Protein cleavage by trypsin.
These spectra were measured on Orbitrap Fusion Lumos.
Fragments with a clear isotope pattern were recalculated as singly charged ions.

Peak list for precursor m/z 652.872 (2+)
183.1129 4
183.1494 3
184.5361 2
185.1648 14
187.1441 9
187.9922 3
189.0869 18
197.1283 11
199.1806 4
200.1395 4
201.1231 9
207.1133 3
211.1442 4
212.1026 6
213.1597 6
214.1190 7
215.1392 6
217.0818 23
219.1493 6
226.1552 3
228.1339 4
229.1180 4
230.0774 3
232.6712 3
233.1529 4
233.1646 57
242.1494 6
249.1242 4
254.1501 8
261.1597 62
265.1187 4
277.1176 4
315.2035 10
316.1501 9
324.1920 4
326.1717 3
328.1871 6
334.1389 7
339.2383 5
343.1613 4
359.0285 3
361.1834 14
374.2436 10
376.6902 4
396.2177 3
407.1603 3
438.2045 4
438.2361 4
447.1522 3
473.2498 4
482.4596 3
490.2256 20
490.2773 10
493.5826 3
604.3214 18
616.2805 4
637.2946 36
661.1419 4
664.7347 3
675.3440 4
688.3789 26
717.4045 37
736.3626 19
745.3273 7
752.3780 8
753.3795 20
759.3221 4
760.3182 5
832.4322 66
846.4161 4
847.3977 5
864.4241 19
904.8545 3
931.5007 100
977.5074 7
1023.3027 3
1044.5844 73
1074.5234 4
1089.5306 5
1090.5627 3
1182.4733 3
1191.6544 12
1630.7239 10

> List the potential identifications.
IFIVDINPFAR, very high, 99%

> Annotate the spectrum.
{"185.1648": "int IV-CO", "200.1395": "int IN-CO", "201.1231": "int DI-CO", "212.1026": "int NP", "213.1597": "int IV", "228.1339": "int IN", "229.1180": "int DI", "233.1646": "a2", "261.1597": "b2", "328.1871": "int IVD", "343.1613": "int DIN", "374.2436": "b3", "473.2498": "y4-NH3", "490.2773": "y4", "604.3214": "y5", "717.4045": "y6", "832.4322": "y7", "931.5007": "y8", "1044.5844": "y9", "1191.6544": "y10"}

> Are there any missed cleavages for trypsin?
No missed cleavages.

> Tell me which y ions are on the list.
y4, y5, y6, y7, y8, y9 and y10.

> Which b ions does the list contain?
b2 and b3.

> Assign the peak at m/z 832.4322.
m/z: 832.4322 | Ion: y7 | Description: the last 7 residues (DINPFAR), charge 1+